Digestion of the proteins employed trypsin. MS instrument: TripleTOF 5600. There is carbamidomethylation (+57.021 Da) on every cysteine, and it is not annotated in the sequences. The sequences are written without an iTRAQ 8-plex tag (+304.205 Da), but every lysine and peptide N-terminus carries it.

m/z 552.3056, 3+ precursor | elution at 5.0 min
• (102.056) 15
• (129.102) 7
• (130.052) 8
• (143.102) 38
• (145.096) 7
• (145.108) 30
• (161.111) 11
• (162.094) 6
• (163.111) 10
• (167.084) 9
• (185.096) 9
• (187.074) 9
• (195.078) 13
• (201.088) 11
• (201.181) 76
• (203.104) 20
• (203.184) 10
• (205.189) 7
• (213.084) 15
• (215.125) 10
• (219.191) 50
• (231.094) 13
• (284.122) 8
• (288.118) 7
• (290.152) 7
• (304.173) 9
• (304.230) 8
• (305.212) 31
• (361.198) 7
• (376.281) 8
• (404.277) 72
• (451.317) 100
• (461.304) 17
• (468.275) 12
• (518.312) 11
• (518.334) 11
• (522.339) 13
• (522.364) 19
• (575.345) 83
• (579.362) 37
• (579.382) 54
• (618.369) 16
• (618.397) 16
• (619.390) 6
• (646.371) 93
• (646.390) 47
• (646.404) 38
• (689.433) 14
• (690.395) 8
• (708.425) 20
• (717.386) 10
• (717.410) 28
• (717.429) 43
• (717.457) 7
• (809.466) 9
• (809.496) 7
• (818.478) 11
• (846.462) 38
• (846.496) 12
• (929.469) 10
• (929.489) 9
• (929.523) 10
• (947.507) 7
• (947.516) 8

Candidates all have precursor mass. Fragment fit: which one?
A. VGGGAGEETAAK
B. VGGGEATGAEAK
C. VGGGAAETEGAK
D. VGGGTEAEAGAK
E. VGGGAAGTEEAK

Pick C, VGGGAAETEGAK. Matched b and y ions: 7 for A, 6 for B, 13 for C, 7 for D and 8 for E.

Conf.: firm, 99%
Peak identities: y1 451.317; b4 575.345; b1 404.277; y3 579.382; b5 646.390; b6 717.429; b7 846.462; whole tag 305.212; y4 708.425; y2 522.364; b2 461.304; immonium E 102.056; b3 518.334; b8-H2O 929.489; y5 809.466; a1 376.281; y4-H2O 690.395; internal TEG 288.118; b8 947.507